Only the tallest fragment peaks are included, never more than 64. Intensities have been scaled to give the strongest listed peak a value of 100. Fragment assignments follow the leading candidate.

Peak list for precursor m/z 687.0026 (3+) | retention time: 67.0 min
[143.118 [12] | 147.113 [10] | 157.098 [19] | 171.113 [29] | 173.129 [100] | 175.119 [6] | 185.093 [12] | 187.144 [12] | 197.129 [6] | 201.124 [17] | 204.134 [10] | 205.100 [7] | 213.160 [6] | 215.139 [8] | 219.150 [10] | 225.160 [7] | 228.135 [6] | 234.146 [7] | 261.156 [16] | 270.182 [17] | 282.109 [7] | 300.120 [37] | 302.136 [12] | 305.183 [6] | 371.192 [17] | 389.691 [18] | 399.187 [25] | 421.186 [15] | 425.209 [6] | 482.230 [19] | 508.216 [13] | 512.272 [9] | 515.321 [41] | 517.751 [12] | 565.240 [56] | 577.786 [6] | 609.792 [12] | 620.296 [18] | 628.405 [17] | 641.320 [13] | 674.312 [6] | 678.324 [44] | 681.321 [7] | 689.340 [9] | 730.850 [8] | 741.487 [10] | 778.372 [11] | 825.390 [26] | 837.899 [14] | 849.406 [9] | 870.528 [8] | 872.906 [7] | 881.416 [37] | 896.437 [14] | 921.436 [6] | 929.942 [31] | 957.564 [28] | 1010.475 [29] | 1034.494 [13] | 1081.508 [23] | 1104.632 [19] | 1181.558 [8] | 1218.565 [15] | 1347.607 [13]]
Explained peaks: 173.129 a_2; 565.240 y_6; 678.324 y_7; 881.416 y_17^2+; 300.120 internal PSD; 929.942 y_18^2+; 171.113 internal LG; 1010.475 y_10; 825.390 y_8; 399.187 internal PSDV; 1081.508 y_11; 157.098 internal PS-CO; 482.230 b_5-H2O; 620.296 y_18^3+; 201.124 b_2; 270.182 a_3; 261.156 y_3; 1218.565 y_12; 421.186 y_4; 837.899 y_16^2+; 896.437 y_9; 508.216 y_5; 1347.607 y_13; 302.136 internal SDV; 185.093 internal PS; 609.792 y_12^2+; 143.118 internal LG-CO; 147.113 y_1; 204.134 y_2; 512.272 internal PSDVI; 730.850 y_14^2+; 282.109 internal PSD-H2O; 681.321 p-NH3^3+; 872.906 y_17-NH3^2+; 921.436 y_18-NH3^2+; 674.312 y_13^2+; 213.160 internal VI
Proposed sequence: SIPSDVIEHANAFLGSC(+57.02)GGK
Assignment confidence: very high, 99%
Modified residues: carbamidomethylation on C17
Chemical formula: C88H139N25O30S
Theoretical neutral mass: 2057.9840 Da
Precursor mass error: +0.9 ppm
Intensity explained: 70%
Bonds covered: 17 of 19
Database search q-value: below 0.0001
Precursor neutral mass: 2057.986 Da

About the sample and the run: The protease used was trypsin. The data were collected using HCD fragmentation.